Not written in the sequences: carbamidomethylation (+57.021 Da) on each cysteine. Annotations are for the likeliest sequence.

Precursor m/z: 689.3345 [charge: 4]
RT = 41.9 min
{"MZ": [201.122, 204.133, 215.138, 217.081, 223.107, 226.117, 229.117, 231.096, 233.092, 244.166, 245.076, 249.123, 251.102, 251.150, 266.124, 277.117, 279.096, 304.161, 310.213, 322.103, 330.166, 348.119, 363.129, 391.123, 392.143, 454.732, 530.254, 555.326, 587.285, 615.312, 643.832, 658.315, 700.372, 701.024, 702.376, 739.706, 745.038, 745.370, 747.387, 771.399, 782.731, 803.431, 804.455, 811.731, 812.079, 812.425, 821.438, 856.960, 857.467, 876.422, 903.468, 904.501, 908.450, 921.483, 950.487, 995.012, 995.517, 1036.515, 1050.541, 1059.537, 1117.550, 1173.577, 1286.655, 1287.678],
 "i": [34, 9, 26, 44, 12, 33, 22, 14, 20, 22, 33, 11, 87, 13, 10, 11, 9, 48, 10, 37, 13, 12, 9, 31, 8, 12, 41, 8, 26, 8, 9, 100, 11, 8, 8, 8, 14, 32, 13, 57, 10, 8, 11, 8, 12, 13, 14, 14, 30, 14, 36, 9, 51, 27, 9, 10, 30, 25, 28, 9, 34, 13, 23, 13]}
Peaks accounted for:
- 304.161: y2
- 530.254: y4
- 658.315: y6
- 771.399: y7
- 908.450: y8
- 454.732: y8++
- 1036.515: y9
- 1173.577: y10
- 587.285: y10++
- 1286.655: y11
- 643.832: y11++
- 700.372: y12++
- 821.438: y14++
- 856.960: y15++
- 921.483: y16++
- 995.012: y17++
- 1059.537: y18++
- 745.038: y19+++
- 782.731: y20+++
- 811.731: y21+++
- 322.103: b2
- 1050.541: y18-H2O++
- 391.123: b3-H2O
- 201.122: int(SL)
- 217.081: int(DE-CO)
- 223.107: int(YS-CO)
- 226.117: int(GAP)
- 229.117: int(LD)
- 233.092: int(YS-H2O)
- 245.076: int(DE)
- 249.123: int(EF-CO)
- 251.102: int(YS)
- 251.150: int(LH)
- 266.124: int(HQ)
- 277.117: int(EF)
- 392.143: int(DEF)
- 745.370: y19+++ iso1
Sequence: [Carbamyl]-DYSLDEFEANKILHQHLGAPEER
Probability: 99%
Chemical formula: C120H180N34O41
Calculated mass: 2753.3045 Da
Backbone bonds with an ion: 17 of 22
Protein: Myoferlin (MYOF, Q9NZM1)
Position in protein: 1704-1726
Order taken from the database: D1-Y2, N10-K11, G18-A19, P20-E21, E22-R23

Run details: The analysed material came from Homo sapiens. Recorded for this sample: material: lung tissue; clinical group: lung squamous cell carcinoma tumor; method: label-free LC-MS/MS, Q Exactive, basic reversed-phase fractionation; fraction: bRPLC fraction 08. The proteins underwent trypsin digestion. Ions fragmented via HCD.